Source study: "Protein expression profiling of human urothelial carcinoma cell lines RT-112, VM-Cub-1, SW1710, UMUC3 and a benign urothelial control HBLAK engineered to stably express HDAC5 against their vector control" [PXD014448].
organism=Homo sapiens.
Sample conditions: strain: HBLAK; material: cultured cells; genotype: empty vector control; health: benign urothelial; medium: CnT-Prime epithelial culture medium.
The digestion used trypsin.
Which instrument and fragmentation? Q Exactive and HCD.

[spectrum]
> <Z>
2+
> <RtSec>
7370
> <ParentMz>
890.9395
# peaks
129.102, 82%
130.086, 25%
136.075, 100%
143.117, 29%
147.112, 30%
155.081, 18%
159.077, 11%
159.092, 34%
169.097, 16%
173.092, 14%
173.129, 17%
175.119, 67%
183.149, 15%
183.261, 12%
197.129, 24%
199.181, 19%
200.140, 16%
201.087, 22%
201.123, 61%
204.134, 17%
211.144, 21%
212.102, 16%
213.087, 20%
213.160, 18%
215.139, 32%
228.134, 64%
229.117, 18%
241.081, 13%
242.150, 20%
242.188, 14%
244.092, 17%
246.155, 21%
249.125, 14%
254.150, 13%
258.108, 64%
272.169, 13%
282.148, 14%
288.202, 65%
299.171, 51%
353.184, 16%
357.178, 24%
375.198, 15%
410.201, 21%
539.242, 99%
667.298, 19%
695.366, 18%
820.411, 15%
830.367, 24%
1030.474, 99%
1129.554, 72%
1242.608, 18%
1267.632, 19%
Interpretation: (pyro)-QAVQELVSLYYEEAR (confidence 0.99)
Mods: cyclisation to pyroglutamate on the N-terminus | Chemical formula: C80H121N19O27 | Theoretical neutral mass: 1779.8679 Da | Matched intensity: 42% | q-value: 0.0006 | Protein match: Alpha-N-acetylglucosaminidase (NAGLU, P54802) | Location: 566-580 | Order taken from the database: Q1-V3, S8-L9, Y11-E12
Identified fragments: y1+ at 175.119, y2+ at 246.155, y3+ at 375.198, y5+ at 667.298, y6+ at 830.367, y8+ at 1030.474, y9+ at 1129.554, b3+ at 282.148, b4+ at 410.201, b5+ at 539.242, b8-H2O+ at 820.411, a2+ at 155.081, a3+ at 254.150, int. AVQ at 299.171, int. VQE at 357.178, Imm-Y at 136.075